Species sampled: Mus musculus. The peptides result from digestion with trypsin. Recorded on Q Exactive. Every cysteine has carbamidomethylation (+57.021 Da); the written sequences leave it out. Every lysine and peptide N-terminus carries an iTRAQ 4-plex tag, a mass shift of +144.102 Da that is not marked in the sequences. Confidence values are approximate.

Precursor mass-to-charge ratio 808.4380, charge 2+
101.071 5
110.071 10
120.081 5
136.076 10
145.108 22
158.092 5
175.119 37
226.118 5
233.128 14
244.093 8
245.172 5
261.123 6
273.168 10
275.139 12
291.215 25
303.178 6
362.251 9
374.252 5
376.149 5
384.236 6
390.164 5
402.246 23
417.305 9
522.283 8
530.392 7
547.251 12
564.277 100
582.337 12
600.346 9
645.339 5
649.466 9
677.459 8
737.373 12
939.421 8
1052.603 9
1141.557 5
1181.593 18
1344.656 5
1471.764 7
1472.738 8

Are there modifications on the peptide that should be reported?
No.

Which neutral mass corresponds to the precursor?
Subtract 1.00728 from the m/z and multiply the result by 2: 1614.861 Da.

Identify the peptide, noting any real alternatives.
KLFPYDPYER (99%)

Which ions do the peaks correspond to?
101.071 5 none
110.071 10 none
120.081 5 imm. F
136.076 10 imm. Y
145.108 22 whole tag
158.092 5 y1-NH3+
175.119 37 y1+
226.118 5 none
233.128 14 int. PY-CO
244.093 8 none
245.172 5 none
261.123 6 int. PY
273.168 10 none
275.139 12 none
291.215 25 none
303.178 6 none
362.251 9 none
374.252 5 none
376.149 5 int. PYD
384.236 6 none
390.164 5 int. PYE
402.246 23 none
417.305 9 b1+
522.283 8 none
530.392 7 b2+
547.251 12 y4-NH3+
564.277 100 y4+
582.337 12 none
600.346 9 none
645.339 5 none
649.466 9 a3+
677.459 8 b3+
737.373 12 none
939.421 8 y7+
1052.603 9 b6+
1141.557 5 none
1181.593 18 none
1344.656 5 none
1471.764 7 none
1472.738 8 none

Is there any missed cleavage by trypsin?
1, located after K1.

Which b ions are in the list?
b1, b2, b3 and b6.

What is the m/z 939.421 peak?
The ion at m/z 939.421 is y7+, corresponding to the last 7 residues (PYDPYER), charge 1+.

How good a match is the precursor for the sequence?
Error in ppm: -2.2 (calculated m/z 808.4398).